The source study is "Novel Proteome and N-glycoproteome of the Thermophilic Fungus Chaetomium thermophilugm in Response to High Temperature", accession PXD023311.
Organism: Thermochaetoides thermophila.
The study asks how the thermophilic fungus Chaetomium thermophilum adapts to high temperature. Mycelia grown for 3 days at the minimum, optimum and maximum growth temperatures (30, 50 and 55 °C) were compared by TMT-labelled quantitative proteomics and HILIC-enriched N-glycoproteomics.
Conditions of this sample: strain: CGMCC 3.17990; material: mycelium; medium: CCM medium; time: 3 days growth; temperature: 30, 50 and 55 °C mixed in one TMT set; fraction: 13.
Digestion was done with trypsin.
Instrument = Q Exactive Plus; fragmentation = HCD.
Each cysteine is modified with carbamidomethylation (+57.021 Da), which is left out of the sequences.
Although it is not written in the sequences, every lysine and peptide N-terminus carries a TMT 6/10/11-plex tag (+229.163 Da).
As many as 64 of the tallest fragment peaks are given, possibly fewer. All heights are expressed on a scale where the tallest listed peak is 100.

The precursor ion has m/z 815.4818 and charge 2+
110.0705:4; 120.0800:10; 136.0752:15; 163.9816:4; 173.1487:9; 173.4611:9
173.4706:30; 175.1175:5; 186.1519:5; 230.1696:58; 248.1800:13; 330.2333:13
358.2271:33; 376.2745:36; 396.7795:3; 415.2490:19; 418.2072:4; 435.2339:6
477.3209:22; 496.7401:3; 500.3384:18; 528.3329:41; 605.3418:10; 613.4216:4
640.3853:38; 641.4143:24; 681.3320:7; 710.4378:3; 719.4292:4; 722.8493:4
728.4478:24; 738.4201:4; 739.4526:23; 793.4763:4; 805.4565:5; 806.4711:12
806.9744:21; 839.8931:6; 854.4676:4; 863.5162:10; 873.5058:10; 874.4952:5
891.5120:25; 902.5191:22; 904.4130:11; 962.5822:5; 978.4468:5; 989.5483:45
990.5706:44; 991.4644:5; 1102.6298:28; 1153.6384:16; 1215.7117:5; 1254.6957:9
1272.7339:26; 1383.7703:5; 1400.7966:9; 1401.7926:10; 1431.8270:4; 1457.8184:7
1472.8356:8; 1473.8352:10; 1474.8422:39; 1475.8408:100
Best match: QGLLSYVYTK [near certain]
Precursor error: -3.2 ppm; Explained intensity: 64%; Bond coverage: 9 of 9; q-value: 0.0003; Protein: aldehyde dehydrogenase (NAD(+)) (CTHT_0001500, G0RZ29); Position in protein: 459-468; Measured neutral mass: 1628.949 Da
Explained peaks: {"136.08": "Imm-Y", "230.17": "intact tag", "330.23": "a1", "358.23": "b1", "376.27": "y1", "415.25": "b2", "477.32": "y2", "500.34": "a3", "528.33": "b3", "613.42": "a4", "640.39": "y3", "641.41": "b4", "710.44": "b5-H2O", "728.45": "b5", "739.45": "y4", "806.47": "parent-H2O++", "806.97": "parent-NH3++", "863.52": "a6", "873.51": "b6-H2O", "891.51": "b6", "902.52": "y5", "962.58": "a7", "989.55": "y6", "990.57": "b7", "1102.63": "y7", "1153.64": "b8", "1215.71": "y8", "1254.70": "b9", "1272.73": "y9"}